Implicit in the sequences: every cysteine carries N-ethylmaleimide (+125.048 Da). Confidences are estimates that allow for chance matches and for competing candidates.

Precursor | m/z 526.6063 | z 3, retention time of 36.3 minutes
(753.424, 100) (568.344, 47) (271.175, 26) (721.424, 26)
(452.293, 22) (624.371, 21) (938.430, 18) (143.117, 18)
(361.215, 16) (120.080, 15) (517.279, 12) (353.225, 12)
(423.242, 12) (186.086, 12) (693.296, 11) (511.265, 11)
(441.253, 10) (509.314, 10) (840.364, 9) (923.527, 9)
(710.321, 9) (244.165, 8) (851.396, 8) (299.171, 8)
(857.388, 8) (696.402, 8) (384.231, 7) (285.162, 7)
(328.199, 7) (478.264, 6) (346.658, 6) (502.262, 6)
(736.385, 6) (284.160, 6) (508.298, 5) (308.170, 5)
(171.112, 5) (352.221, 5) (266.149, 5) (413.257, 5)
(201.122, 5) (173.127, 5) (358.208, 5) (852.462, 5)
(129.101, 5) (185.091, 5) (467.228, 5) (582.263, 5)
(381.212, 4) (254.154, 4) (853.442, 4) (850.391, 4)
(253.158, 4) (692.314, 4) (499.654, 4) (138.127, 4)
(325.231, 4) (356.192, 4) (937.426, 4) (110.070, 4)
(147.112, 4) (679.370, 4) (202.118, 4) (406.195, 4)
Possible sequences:
- QTSHAGQFPPPSVPK - 90%
Matched intensity: 27%; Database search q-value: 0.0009; Protein: Phosphatidate cytidylyltransferase, mitochondrial (FGENESH: predicted gene_15.221, A0A0K3CN70); Residues: 52-66
Fragment assignments: {"y7": 721.424, "y6": 624.371, "y7++": 361.215, "F immonium": 120.080, "b7-NH3": 693.296, "b8-NH3": 840.364, "b7": 710.321, "y2": 244.165, "b8": 857.388, "internal PPPSV": 478.264, "b7-H2O++": 346.658, "internal PSV": 284.160, "internal PSV-H2O": 266.149, "y1-H2O": 129.101, "b6": 582.263, "internal PPSV": 381.212, "b7-H2O": 692.314, "H immonium": 110.070, "y1": 147.112, "a2": 202.118}

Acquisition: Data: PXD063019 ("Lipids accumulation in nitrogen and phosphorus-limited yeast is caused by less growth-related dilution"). Species listed for the study: Yarrowia lipolytica and Rhodotorula toruloides. Sample details: strain: IFO0880; material: cells; method: label-free data-dependent acquisition, Orbitrap Fusion Lumos. The proteins underwent trypsin digestion. Dissociation method: HCD.